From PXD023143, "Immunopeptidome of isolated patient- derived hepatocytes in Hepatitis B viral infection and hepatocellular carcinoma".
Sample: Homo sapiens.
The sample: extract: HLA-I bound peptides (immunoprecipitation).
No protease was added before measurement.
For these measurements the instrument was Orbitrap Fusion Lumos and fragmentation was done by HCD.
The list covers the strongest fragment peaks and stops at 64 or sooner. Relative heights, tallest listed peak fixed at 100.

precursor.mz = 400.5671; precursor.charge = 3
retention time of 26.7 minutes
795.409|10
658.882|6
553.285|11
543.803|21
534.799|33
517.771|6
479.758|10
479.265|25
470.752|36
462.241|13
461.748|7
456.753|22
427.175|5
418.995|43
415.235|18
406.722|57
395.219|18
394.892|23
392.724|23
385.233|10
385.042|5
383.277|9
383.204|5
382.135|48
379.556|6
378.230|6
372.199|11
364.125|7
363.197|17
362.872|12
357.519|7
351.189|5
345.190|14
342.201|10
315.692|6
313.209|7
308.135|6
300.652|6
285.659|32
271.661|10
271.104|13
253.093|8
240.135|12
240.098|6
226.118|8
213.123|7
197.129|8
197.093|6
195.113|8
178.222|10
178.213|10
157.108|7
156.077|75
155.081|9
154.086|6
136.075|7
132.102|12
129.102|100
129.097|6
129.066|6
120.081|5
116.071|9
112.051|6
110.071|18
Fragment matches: 132.102 y1 +L; 315.692 y5++; 313.209 b2 +RR; 157.108 b2++; 285.659 b4++ +QE; 342.201 b5++ +I; 406.722 b6++ +E; 470.752 b7++ +Q; 534.799 b8++ +K; 553.285 b4-NH3; 795.409 b6-NH3; 461.748 b7-H2O++; 462.241 b7-NH3++; 394.892 prec-NH3+++
Best match: RRQEIEQKL (99%)
Mods: none; Elemental formula: C50H90N18O16; Monoisotopic mass: 1198.6782 Da; Error: +1.0 ppm; Matched intensity: 27%; Bonds covered: 6 of 8; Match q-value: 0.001; Protein: Pinin (PNN, Q9H307); Position in protein: 169-177; Taxon: Homo sapiens; Neutral mass: 1198.679 Da; Order not shown by the fragments: Q3-E4